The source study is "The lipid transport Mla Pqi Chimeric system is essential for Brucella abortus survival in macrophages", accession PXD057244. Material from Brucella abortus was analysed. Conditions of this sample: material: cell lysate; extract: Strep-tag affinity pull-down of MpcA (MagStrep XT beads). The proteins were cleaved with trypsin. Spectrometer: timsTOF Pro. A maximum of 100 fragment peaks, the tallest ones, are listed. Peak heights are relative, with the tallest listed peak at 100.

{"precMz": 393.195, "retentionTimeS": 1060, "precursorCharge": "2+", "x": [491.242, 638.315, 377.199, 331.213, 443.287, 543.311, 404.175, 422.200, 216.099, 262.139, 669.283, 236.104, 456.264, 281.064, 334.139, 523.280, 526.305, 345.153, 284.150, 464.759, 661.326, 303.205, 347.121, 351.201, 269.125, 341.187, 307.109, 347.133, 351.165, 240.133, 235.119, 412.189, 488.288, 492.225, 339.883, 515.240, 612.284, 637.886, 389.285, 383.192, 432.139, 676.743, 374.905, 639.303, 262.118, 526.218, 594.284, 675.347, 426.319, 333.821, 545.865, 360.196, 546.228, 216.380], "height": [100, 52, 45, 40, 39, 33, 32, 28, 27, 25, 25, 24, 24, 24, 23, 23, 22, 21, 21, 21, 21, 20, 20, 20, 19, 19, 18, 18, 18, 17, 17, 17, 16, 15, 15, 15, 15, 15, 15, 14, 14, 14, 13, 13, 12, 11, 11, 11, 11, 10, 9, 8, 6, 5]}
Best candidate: FDAYAAK (90%)
Calculated mass: 784.3756 Da | Taxon: Brucella abortus | Observed mass: 784.375 Da | Stretches of unproven order: Y4-K7
Peak identities: 334.139 = b_3, 523.280 = y_5, 638.315 = y_6